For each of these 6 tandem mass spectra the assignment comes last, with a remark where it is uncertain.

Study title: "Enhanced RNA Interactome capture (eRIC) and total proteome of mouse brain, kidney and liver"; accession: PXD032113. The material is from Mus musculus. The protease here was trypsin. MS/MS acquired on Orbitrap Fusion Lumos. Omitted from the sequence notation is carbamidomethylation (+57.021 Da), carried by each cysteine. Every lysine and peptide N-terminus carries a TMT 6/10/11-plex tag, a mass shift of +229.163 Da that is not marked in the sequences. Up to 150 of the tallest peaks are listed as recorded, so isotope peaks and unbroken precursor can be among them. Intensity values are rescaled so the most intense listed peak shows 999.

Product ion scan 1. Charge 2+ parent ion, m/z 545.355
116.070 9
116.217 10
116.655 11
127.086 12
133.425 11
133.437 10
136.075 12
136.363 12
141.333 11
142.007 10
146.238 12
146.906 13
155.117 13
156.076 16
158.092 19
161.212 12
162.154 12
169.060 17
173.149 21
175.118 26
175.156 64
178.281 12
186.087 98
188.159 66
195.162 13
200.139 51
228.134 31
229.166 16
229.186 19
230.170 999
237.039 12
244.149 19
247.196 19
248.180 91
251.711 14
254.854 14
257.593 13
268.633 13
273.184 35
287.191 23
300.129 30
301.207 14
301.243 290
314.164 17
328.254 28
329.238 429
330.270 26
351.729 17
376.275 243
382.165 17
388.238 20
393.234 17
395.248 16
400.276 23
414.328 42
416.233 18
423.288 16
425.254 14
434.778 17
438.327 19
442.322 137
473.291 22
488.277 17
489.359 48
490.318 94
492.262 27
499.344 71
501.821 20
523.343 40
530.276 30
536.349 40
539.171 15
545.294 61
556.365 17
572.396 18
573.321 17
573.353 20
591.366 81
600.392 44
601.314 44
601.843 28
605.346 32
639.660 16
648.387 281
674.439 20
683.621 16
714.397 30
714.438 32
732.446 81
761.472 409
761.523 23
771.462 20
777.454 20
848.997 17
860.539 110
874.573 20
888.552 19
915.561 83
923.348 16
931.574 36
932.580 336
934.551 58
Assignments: none made
Peptide matches: no peptide assigned

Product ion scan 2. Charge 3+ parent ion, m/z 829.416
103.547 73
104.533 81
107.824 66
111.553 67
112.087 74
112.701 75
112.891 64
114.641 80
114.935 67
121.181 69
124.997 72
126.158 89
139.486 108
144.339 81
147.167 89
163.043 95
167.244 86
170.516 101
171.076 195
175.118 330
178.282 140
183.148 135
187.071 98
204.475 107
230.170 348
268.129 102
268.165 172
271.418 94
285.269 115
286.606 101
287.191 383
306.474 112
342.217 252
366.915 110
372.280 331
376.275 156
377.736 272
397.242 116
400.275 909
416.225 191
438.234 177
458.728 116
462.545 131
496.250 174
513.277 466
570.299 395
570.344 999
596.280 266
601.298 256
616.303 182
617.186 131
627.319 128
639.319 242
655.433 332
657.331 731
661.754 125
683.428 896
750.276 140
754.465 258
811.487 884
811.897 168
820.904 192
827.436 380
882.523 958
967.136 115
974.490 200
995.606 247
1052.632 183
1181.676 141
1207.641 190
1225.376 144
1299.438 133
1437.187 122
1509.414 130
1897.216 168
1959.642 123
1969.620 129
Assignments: none made
Peptide matches: no confident match

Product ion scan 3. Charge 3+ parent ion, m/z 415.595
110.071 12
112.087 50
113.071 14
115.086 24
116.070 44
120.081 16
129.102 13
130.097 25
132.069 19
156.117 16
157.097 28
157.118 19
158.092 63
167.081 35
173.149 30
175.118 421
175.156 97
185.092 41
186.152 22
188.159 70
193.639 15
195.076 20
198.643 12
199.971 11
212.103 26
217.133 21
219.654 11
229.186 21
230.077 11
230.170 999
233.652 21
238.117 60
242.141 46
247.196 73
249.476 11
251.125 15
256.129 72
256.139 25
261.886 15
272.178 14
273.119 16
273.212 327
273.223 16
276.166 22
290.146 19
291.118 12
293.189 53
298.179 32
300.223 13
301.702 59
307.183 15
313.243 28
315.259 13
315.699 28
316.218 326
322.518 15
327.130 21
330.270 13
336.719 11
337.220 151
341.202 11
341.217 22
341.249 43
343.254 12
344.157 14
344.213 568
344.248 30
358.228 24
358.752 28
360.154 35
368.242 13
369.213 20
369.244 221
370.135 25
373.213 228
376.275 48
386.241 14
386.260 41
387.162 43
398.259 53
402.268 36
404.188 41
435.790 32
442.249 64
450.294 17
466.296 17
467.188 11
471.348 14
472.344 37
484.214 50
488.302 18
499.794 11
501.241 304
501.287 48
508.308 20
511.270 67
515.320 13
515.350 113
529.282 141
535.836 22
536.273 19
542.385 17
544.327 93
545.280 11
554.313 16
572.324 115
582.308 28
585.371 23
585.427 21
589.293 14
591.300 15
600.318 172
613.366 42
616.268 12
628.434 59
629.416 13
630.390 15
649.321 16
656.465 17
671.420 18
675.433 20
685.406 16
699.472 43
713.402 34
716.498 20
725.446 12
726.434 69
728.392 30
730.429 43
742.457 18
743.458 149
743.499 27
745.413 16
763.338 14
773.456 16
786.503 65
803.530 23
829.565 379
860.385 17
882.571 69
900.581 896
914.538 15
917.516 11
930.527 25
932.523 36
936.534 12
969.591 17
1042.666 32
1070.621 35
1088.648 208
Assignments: 112.087 = immonium R-NH3, 158.092 = y1-NH3, 175.118 = y1, 230.170 = intact tag, 238.117 = int(PSA-H2O), 256.129 = int(PSA), 358.752 = y4²⁺, 369.213 = int(PSAL), 402.268 = y5²⁺, 442.249 = b2, 501.287 = a3, 511.270 = b3-H2O, 515.350 = y2-NH3, 529.282 = b3, 535.836 = b6²⁺, 542.385 = int(ALK), 572.324 = a4, 582.308 = b4-H2O, 600.318 = b4, 628.434 = y3-NH3, 629.416 = int(SALK), 685.406 = a5, 699.472 = y4-NH3, 713.402 = b5, 716.498 = y4, 786.503 = y5-NH3, 803.530 = y5, 882.571 = y6-H2O, 900.581 = y6
Peptide matches:
* DPSALKR	0.90
Formula: C49[13C]8H99N13[15N]2O15
Theoretical neutral mass: 1243.7654 Da
Bond coverage: 6 of 6

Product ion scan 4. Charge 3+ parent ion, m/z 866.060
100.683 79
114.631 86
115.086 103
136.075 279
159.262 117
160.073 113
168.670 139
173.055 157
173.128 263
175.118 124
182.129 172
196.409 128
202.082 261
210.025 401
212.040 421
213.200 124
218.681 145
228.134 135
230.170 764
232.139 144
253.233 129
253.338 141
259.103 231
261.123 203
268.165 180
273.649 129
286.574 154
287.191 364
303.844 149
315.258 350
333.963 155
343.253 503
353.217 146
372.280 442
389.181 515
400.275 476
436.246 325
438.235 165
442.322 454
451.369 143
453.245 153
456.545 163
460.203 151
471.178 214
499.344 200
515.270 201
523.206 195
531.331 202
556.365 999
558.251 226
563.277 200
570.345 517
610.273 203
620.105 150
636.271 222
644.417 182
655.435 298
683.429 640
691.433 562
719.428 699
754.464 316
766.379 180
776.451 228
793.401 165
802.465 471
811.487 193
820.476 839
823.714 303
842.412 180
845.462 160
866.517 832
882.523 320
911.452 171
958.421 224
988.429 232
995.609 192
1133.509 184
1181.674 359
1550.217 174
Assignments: none made
Peptide matches: not identified

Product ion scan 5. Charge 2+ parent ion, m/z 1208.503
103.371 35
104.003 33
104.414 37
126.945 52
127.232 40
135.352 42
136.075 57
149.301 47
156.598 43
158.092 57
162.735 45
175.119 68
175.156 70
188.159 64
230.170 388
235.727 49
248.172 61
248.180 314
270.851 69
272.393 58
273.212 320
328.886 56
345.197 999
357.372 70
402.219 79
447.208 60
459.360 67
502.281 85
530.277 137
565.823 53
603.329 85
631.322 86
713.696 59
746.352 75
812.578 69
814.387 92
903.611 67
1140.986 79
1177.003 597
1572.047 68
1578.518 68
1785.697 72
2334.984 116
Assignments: none made
Peptide matches: unassigned

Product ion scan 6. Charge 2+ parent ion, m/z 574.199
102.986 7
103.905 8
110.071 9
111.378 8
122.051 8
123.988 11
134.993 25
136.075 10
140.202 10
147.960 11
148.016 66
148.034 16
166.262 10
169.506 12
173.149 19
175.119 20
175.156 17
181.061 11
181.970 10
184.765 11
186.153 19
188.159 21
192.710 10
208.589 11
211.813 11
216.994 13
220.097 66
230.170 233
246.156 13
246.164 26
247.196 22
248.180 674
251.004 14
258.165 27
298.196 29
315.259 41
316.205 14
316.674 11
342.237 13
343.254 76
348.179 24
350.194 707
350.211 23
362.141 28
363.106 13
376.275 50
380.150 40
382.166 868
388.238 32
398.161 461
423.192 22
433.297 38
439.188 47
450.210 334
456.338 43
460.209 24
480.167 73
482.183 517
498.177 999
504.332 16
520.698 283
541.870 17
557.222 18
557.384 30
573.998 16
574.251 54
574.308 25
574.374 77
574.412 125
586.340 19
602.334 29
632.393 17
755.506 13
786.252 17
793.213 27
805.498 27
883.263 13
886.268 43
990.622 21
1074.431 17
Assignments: none made
Peptide matches: unknown